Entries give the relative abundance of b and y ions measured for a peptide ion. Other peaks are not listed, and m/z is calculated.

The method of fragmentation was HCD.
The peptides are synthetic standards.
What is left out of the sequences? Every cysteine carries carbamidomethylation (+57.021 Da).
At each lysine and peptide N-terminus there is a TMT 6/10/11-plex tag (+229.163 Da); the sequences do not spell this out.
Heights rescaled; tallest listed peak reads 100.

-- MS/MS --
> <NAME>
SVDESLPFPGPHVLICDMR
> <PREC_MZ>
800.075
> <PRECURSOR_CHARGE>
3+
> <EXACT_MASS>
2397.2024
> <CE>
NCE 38
Product m/z;relative abundance;Ion
306.159;100;y(2)
747.372;92;b(5)
860.456;75;b(6)
807.385;39;y(6)
531.298;37;b(3)
1294.640;35;y(11)
660.340;32;b(4)
906.454;31;y(7)
647.823;27;y(11)++
175.119;21;y(1)
1197.587;20;y(10)
1104.578;17;b(8)
694.301;13;y(5)
746.885;13;b(12)++
1043.512;13;y(8)
522.260;12;y(8)++
1140.565;12;y(9)
317.202;9;b(1)
957.509;9;b(7)
416.271;6;b(2)
581.217;6;y(4)
599.297;6;y(10)++
1441.708;6;y(12)
570.786;5;y(9)++
796.420;4;b(13)++
1258.652;3;b(10)

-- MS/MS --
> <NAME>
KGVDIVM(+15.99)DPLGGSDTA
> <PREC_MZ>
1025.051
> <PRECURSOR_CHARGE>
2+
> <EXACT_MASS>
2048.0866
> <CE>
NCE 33
Product m/z;relative abundance;Ion
666.883;100;b(8)++
717.341;31;y(8)
858.545;28;b(4)
771.952;18;b(10)++
1070.697;16;b(6)
1332.760;15;b(8)
971.629;12;b(5)
715.410;11;b(9)++
587.428;10;b(1)
800.463;10;b(11)++
930.003;10;b(14)++
507.205;6;y(6)
743.518;6;b(3)
828.973;6;b(12)++
191.103;5;y(2)
1217.733;5;b(7)
980.527;4;b(15)++
644.450;3;b(2)
832.368;3;y(9)
872.489;3;b(13)++
620.289;2;y(7)
1542.897;2;b(10)
306.130;1;y(3)

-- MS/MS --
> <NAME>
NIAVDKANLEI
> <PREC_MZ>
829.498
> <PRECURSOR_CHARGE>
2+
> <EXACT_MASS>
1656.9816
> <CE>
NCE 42
Product m/z;relative abundance;Ion
344.213;100;b(1)
528.334;71;b(3)
457.297;55;b(2)
742.430;51;b(5)
642.887;36;b(8)++
627.403;35;b(4)
550.347;14;b(6)++
916.567;14;y(6)
585.866;13;b(7)++
1130.662;10;y(8)
763.951;7;b(10)++
1031.593;7;y(7)
699.429;6;b(9)++
1201.699;6;y(9)

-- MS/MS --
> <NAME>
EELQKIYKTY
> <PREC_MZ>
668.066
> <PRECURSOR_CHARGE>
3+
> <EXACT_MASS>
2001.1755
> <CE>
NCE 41
Product m/z;relative abundance;Ion
488.255;100;b(2)
729.398;80;b(4)
803.450;76;y(4)
543.832;68;b(5)++
601.339;60;b(3)
640.387;56;y(3)
916.534;49;y(5)
359.213;46;b(1)
600.374;36;b(6)++
681.905;35;b(7)++
701.429;29;y(7)++
822.492;24;y(9)++
1086.656;17;b(5)
757.971;15;y(8)++
637.400;11;y(6)++
1362.803;8;b(7)

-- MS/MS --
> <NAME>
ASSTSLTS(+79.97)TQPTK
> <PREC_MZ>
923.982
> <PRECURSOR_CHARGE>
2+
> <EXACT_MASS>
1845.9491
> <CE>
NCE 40
Product m/z;relative abundance;Ion
574.376;100;y(3)
376.276;54;y(1)
663.351;47;b(5)
301.207;35;b(1)
776.435;27;b(6)
388.239;23;b(2)
576.319;23;b(4)
475.271;22;b(3)
477.323;12;y(2)
877.483;7;b(7)
702.435;5;y(4)
803.482;4;y(5)

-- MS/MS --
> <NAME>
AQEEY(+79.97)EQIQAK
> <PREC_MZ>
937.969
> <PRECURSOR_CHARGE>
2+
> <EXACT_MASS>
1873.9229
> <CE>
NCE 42
Product m/z;relative abundance;Ion
301.207;100;b(1)
376.276;95;y(1)
429.266;78;b(2)
447.313;78;y(2)
687.351;62;b(4)
575.371;54;y(3)
558.308;52;b(3)
1059.423;23;b(6)
1187.482;23;b(7)
688.456;22;y(4)
930.381;20;b(5)
816.514;12;y(5)
945.557;7;y(6)
1300.566;7;b(8)
1428.625;4;b(9)

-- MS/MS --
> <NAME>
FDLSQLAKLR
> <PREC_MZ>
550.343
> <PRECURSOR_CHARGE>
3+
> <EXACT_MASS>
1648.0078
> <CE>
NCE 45
Product m/z;relative abundance;Ion
492.266;100;b(2)
175.119;53;y(1)
605.350;33;b(3)
692.382;23;b(4)
820.440;21;b(5)
377.239;15;b(1)
579.382;12;y(8)++
716.498;11;y(4)
1044.673;11;y(7)
829.582;8;y(5)
288.203;7;y(2)
933.524;7;b(6)
1004.561;7;b(7)
636.896;5;y(9)++
957.641;5;y(6)
522.840;4;y(7)++
645.461;4;y(3)
737.955;4;b(9)++
1272.784;4;y(9)
358.753;3;y(4)++
681.413;3;b(8)++
1157.757;3;y(8)
415.295;2;y(5)++
479.324;2;y(6)++

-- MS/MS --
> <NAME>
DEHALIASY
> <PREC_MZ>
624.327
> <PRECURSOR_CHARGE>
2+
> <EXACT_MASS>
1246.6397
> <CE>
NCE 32
Product m/z;relative abundance;Ion
341.672;100;b(4)++
398.214;57;b(5)++
682.336;30;b(4)
795.420;22;b(5)
611.299;15;b(3)
454.756;12;b(6)++
269.113;7;y(2)
474.240;7;b(2)
182.081;6;y(1)
908.504;5;b(6)
490.274;4;b(7)++
345.197;3;b(1)
979.541;2;b(7)
533.790;1;b(8)++

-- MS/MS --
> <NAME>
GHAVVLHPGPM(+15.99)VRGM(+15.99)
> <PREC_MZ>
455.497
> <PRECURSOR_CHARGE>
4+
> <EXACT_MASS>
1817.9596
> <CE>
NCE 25
Product m/z;relative abundance;Ion
438.707;100;y(8)++
472.287;30;b(7)++
806.509;26;b(6)
424.251;25;b(2)
347.216;22;b(5)++
613.313;16;y(11)++
212.629;13;b(2)++
248.147;12;b(3)++
297.682;11;b(4)++
366.552;11;b(9)+++
361.670;10;y(6)++
403.758;10;b(6)++
495.288;10;b(3)
662.847;8;y(12)++
693.424;8;b(5)
876.407;7;y(8)
722.332;6;y(6)
594.356;5;b(4)
507.236;4;y(9)++
549.325;4;b(9)++
563.778;4;y(10)++
779.354;4;y(7)
478.244;3;y(4)
698.365;3;y(13)++
315.194;2;b(7)+++
390.181;2;y(7)++
166.053;1;y(1)
287.192;1;b(1)
347.545;1;b(8)+++
447.915;1;b(11)+++
625.280;1;y(5)

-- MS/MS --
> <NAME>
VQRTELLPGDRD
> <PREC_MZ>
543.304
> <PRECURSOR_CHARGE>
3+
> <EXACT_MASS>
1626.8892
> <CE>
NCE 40
Product m/z;relative abundance;Ion
559.247;100;y(5)
290.146;60;y(2)
422.248;56;b(5)++
535.332;54;b(7)++
669.883;47;b(10)++
478.790;46;b(6)++
785.415;22;y(7)
329.239;21;b(1)
280.127;20;y(5)++
672.331;18;y(6)
307.203;17;b(3)++
457.297;17;b(2)
462.194;13;y(4)
612.369;12;b(9)++
914.458;11;y(8)
650.336;10;y(11)++
1015.505;9;y(9)
134.045;6;y(1)
357.727;6;b(4)++
956.573;6;b(6)
843.489;5;b(5)
1069.657;5;b(7)
583.858;4;b(8)++
586.307;3;y(10)++